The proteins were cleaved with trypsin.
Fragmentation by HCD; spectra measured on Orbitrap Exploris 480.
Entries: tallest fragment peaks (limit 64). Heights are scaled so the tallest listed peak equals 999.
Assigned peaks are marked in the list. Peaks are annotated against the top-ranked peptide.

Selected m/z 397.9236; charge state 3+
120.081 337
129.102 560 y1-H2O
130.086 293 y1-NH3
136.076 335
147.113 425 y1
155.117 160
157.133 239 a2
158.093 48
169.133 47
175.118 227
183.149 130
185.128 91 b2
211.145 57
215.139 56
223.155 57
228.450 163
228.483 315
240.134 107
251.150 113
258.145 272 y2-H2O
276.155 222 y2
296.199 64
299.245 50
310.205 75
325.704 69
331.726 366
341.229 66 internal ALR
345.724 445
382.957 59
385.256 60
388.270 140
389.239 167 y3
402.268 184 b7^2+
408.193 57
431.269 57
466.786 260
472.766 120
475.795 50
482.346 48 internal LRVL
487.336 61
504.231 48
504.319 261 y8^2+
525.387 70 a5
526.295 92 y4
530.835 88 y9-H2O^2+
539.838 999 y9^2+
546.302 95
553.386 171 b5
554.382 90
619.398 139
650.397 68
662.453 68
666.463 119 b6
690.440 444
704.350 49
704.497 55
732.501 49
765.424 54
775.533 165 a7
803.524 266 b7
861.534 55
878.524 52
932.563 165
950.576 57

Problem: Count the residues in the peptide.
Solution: Number of residues: 10.

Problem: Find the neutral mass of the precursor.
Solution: Taking the proton mass 1.00728 off the m/z and then multiplying by 3 gives 1190.749 Da.

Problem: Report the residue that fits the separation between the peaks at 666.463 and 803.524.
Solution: The spacing comes out at 137.061. That corresponds to histidine (H), residue mass 137.059.

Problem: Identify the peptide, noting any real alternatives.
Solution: IALRVLHLEK
Assignment confidence: confident, 99%